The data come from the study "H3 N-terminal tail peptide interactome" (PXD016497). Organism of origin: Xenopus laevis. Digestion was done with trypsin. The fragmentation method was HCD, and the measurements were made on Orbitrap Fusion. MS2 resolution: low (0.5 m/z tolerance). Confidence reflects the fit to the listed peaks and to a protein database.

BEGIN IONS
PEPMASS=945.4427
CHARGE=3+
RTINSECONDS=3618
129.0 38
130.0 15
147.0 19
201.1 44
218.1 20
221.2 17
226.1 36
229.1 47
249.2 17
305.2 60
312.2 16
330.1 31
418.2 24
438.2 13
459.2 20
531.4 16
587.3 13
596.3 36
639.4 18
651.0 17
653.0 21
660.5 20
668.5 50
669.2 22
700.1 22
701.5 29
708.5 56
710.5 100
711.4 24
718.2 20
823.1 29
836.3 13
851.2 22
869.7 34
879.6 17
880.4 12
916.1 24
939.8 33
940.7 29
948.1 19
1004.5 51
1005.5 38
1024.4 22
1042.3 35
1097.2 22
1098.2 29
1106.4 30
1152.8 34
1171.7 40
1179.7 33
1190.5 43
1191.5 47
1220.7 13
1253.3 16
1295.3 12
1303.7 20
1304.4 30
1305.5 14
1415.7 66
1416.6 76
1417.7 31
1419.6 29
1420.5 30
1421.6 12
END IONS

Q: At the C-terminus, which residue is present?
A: Lysine, written K.

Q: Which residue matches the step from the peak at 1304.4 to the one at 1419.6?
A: Difference 115.2, in line with aspartate (D) (residue mass 115.0).

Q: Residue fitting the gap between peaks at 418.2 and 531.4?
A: They sit 113.2 apart, and that matches leucine or isoleucine (L/I) (residue mass 113.1).

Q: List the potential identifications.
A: VETFFKDDANHDPQWSEEQLISAK
ID confidence: confident, 99%

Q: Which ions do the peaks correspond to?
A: 129.0 y1-18, 147.0 y1, 201.1 a2, 218.1 y2, 229.1 b2, 305.2 y3, 312.2 b3-18, 330.1 b3, 418.2 y4, 459.2 b4-18 or y8^2, 531.4 y5, 596.3 a5 or y10^2, 653.0 b11^2, 701.5 b12-18^2, 708.5 y12^2, 710.5 b12^2, 823.1 b14^2, 869.7 y22^3, 916.1 b15^2, 939.8 precursor-18^3, 1004.5 y9, 1005.5 y9 M+1, 1024.4 b17^2, 1042.3 y18^2, 1097.2 y19-18^2, 1106.4 y19^2, 1152.8 b19^2, 1179.7 y20^2, 1190.5 y10, 1253.3 y21^2, 1303.7 y22^2, 1304.4 b11, 1305.5 b11 M+1, 1415.7 y12, 1419.6 b12, 1420.5 b12 M+1

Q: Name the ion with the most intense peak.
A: At m/z 710.5 the ion is b12^2, which denotes the first 12 residues (VETFFKDDANHD), charge 2+.

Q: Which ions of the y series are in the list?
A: y1, y2, y3, y4, y5, y9, y10, y12, y18, y19, y20, y21 and y22.

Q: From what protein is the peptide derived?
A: Phosphoribosylaminoimidazole carboxylase (XELAEV_18005305mg, A0A974DX35), residues 684 to 707 (shared; other genes: 3).